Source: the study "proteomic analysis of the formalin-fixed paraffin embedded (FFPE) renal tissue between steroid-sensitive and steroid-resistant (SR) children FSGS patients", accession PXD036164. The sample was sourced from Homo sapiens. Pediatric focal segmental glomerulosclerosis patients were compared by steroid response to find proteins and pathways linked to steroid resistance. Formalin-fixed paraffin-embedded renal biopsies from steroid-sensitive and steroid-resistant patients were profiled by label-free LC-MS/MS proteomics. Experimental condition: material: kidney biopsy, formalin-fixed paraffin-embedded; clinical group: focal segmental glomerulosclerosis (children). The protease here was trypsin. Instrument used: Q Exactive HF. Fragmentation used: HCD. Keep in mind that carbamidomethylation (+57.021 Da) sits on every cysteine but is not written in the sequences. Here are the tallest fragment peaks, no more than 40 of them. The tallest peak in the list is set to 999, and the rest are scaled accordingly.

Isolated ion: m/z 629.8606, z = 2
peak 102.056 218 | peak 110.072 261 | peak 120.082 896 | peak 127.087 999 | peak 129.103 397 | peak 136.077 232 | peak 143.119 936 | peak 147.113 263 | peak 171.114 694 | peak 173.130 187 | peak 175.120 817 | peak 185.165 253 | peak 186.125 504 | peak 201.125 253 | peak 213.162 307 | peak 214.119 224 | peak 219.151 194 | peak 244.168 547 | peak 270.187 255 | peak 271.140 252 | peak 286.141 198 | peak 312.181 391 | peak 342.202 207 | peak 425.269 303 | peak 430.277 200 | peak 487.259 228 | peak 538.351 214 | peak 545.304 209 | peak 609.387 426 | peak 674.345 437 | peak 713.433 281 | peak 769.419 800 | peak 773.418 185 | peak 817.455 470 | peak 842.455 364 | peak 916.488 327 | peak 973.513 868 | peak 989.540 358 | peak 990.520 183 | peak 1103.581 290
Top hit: GIVFEDVK(+27.99)VPK (probable)
Molecular formula: C59H95N13O17
Calculated monoisotopic mass: 1257.6969 Da
Precursor mass error: +7.7 ppm
Matched intensity: 35%
Cleavages seen: 7 of 10
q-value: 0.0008
Protein match: Medium-chain specific acyl-CoA dehydrogenase, mitochondrial (ACADM, P11310)
Neutral mass: 1257.707 Da
Stretches of unproven order: G1-I2, D6-K8
Matched peaks:
- 102.056: imm(E)
- 120.082: imm(F)
- 129.103: y1-H2O
- 143.119: a2
- 147.113: y1
- 171.114: b2
- 244.168: y2
- 270.187: b3
- 713.433: y6
- 842.455: y7
- 916.488: b8
- 989.540: y8